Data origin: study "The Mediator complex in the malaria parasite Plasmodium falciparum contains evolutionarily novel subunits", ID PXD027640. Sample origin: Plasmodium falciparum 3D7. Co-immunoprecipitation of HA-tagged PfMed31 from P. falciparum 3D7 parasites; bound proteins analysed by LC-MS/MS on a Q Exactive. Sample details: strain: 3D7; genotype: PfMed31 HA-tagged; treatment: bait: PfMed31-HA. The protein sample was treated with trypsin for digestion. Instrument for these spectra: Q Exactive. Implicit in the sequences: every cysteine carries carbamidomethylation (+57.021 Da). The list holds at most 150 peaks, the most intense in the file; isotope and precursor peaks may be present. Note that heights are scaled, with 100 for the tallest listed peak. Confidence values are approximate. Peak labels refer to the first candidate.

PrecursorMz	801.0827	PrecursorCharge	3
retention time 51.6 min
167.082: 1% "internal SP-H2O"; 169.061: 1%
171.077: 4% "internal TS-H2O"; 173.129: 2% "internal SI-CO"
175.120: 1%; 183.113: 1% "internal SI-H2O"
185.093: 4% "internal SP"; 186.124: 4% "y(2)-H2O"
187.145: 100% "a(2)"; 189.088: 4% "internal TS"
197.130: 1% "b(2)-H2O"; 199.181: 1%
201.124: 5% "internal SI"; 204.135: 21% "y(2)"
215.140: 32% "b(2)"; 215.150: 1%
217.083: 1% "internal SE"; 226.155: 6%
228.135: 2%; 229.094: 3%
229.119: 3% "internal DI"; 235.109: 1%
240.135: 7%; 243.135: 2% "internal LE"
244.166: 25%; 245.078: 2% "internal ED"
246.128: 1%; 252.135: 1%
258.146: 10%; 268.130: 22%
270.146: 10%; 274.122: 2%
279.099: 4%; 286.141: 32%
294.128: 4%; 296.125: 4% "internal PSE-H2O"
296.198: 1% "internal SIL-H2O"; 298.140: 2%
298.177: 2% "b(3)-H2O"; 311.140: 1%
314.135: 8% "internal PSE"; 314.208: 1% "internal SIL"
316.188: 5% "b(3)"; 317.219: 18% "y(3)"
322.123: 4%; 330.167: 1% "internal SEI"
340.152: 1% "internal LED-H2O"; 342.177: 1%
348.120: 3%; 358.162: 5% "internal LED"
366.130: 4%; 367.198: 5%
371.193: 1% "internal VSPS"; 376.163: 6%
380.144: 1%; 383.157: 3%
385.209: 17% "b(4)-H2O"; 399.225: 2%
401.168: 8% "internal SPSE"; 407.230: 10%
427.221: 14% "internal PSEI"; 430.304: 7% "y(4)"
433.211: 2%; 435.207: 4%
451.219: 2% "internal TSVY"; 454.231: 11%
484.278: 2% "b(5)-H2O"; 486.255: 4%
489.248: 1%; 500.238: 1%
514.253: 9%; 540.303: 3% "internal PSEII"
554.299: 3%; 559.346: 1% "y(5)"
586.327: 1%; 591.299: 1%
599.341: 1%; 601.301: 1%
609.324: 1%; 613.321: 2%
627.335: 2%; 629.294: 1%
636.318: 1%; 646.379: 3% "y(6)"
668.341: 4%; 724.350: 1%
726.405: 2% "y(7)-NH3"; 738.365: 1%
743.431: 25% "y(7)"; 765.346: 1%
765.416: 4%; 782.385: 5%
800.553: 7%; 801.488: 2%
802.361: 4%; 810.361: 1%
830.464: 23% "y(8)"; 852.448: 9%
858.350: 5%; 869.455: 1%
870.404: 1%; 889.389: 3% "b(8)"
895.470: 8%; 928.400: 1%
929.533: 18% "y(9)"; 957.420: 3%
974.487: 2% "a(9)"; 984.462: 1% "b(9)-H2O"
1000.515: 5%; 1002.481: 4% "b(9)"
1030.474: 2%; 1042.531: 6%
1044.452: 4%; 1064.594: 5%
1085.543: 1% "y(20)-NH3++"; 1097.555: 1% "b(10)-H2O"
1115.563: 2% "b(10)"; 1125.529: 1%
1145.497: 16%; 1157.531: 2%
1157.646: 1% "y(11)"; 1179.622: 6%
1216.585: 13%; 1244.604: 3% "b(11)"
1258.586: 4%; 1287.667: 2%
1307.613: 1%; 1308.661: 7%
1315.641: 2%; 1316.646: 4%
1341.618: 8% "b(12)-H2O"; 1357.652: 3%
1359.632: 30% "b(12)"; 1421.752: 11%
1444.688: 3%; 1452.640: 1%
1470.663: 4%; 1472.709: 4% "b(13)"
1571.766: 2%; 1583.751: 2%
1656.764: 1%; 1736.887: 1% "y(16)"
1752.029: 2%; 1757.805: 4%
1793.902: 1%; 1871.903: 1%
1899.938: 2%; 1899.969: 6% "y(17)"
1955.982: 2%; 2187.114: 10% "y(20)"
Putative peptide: TLTSVYDSILEDIVSPSEIIGK and a sodium ion in place of a proton (+21.982 Da), position not fixed by the fragments (highly likely)
From protein: 40S ribosomal protein S7 (PF3D7_1302800, Q8IET7)
Organism: Plasmodium falciparum